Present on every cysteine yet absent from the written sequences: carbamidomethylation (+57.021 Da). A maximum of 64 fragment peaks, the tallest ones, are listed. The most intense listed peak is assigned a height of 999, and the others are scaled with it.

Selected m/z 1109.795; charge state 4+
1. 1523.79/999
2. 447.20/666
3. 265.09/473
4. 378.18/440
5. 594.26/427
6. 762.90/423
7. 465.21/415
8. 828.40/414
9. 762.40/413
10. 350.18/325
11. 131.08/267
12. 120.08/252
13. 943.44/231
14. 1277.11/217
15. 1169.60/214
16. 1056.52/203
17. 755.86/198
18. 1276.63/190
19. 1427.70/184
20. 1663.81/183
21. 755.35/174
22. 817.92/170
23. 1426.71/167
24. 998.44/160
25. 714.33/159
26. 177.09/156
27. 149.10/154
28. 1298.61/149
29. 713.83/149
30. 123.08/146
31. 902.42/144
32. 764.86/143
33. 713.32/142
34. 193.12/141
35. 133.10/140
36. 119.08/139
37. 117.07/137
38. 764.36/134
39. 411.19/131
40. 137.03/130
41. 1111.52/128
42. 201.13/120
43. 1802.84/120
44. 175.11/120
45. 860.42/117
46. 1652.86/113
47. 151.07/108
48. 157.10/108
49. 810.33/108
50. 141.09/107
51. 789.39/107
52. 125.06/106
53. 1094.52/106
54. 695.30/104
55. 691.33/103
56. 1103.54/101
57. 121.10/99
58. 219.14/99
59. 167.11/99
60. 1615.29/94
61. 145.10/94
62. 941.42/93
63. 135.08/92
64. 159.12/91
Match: unassigned
Neutral mass: 4435.151 Da

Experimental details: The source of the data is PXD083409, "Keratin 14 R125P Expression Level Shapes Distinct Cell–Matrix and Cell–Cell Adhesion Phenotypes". The sample was obtained from Homo sapiens. Sample conditions: material: integrin adhesion complexes from keratinocytes; time: 72 h culture; extract: DTBP-crosslinked integrin adhesion complex isolation, in-gel trypsin digestion. Peptides were generated by digestion with trypsin. Instrument: Q Exactive HF.